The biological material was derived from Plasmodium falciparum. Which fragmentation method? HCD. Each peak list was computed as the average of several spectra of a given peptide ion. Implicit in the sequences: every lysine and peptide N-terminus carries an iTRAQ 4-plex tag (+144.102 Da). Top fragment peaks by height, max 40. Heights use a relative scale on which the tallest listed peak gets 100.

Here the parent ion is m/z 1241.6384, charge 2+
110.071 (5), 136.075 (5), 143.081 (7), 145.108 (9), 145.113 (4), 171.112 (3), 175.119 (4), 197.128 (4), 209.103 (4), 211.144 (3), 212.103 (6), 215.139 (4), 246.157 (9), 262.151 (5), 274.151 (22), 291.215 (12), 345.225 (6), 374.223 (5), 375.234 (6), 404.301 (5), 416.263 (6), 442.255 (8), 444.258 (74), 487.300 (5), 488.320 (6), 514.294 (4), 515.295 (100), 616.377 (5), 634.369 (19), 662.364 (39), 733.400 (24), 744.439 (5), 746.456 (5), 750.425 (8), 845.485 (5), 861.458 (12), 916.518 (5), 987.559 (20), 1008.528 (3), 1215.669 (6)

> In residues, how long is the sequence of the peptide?
Number of residues: 22.

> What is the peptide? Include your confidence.
EVAAFAQFGSDLDAATQQLLSR (confident)

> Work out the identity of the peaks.
y1+	175.119
y2+	262.151
y3+	375.234
y4+	488.320
y5+	616.377
y6+	744.439
y7+	845.485
y8+	916.518
y9+	987.559
y11+	1215.669
b1+	274.151
b3+	444.258
b4+	515.295
b5+	662.364
b6+	733.400
b7+	861.458
b8+	1008.528
a1+	246.157
a2+	345.225
a3+	416.263
a4+	487.300
a5+	634.369
int(AA)	143.081
int(VA)	171.112
tag ion	145.108